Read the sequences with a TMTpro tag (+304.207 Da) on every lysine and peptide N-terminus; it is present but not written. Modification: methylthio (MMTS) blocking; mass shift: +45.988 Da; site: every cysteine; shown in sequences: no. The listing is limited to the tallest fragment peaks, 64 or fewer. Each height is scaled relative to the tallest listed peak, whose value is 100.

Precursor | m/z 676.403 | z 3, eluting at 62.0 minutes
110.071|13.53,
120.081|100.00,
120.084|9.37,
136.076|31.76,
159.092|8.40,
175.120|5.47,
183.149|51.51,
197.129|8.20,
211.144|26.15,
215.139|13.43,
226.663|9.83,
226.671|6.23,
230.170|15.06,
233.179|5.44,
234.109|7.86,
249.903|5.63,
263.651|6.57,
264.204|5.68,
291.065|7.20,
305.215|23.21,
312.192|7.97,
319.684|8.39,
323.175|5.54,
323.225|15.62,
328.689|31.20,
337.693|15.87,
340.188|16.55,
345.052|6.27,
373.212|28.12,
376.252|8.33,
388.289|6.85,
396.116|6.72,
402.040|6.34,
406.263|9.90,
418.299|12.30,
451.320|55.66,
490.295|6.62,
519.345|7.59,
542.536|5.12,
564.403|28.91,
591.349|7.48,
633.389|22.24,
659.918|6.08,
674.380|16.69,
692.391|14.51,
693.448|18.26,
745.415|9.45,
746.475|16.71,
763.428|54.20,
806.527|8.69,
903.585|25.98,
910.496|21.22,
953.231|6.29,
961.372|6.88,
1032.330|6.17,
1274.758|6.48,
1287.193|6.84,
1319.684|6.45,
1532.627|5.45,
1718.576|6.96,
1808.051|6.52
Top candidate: ANTTAFLTPLEIK
Assignment confidence: 99%
Molecular formula: C81[13C]14H157N17[15N]4O26
Calculated monoisotopic mass: 2026.1960 Da
Bonds covered: 11 of 12
From protein: CD2-associated protein (CD2AP, Q9Y5K6)
Residues: 558-570
Organism: Homo sapiens
Measured neutral mass: 2026.187 Da
Peak annotations: 120.081 imm(F) | 183.149 int PL-CO | 197.129 int LT-H2O | 211.144 int PL | 215.139 int LT | 305.215 tag ion | 312.192 int LTP | 340.188 int PLE | 376.252 b1 | 451.320 y1 | 490.295 b2 | 564.403 y2 | 591.349 b3 | 674.380 b4-H2O | 692.391 b4 | 693.448 y3 | 745.415 b5-H2O | 763.428 b5 | 806.527 y4 | 903.585 y5 | 910.496 b6

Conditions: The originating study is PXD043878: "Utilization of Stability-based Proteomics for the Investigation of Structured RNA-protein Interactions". This sample is of Homo sapiens origin. The sample: strain: LNCaP; material: nuclear lysate. Enzyme: trypsin. The fragmentation method was HCD, and the measurements were made on Orbitrap Exploris 480.